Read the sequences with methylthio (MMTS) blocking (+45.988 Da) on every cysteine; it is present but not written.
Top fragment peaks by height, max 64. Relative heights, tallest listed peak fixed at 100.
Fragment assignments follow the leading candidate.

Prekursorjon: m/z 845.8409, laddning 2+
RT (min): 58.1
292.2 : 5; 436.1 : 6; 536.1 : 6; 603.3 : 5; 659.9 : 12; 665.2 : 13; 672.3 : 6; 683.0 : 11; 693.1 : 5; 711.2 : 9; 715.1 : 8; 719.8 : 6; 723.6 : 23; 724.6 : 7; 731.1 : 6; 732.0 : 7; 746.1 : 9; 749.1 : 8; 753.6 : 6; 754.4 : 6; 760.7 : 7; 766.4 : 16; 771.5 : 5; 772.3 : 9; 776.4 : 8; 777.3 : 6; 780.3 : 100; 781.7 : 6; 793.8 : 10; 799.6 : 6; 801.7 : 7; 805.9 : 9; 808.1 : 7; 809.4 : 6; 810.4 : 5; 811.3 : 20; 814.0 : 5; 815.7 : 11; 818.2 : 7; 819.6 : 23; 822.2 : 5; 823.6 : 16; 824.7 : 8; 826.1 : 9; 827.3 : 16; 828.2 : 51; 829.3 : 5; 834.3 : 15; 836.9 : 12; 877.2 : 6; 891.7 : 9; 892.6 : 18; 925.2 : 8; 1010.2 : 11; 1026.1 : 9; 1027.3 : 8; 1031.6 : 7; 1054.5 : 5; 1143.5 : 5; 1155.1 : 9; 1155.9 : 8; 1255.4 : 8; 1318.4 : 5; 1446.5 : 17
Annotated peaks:
536.1 y(4)+
665.2 y(5)+ +E
683.0 b(5)+
811.3 b(6)+ +Q
1026.1 b(8)+ +SQ
1155.1 b(9)+ +E
1318.4 b(10)+ +Y
1446.5 b(11)+ +Q
776.4 y(6)-NH3+
836.9 precursor-H2O++
1155.9 b(9)+ isotope
Sequences that fit:
- CEM(+15.99)EQQSQEYQIL | 0.90
Theoretical neutral mass: 1689.6684 Da | Mass error: -0.7 ppm | Intensity explained: 17% | Source protein: Keratin, type I cytoskeletal 16 (KRT16, P08779) | Protein positions: 391-403 | Protein's organism: Homo sapiens | Residues the ladder does not order: C1-Q5, S7-Q8

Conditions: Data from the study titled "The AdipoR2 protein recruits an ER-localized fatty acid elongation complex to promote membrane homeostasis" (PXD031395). Species in the dataset: Caenorhabditis elegans and Homo sapiens. Sample conditions: material: whole worms; extract: anti-HA immunoprecipitate; method: Orbitrap Fusion, CID ion trap. Digestion: trypsin. Fragmentation was done with CID. Expect fragment mass errors of up to 0.5 m/z.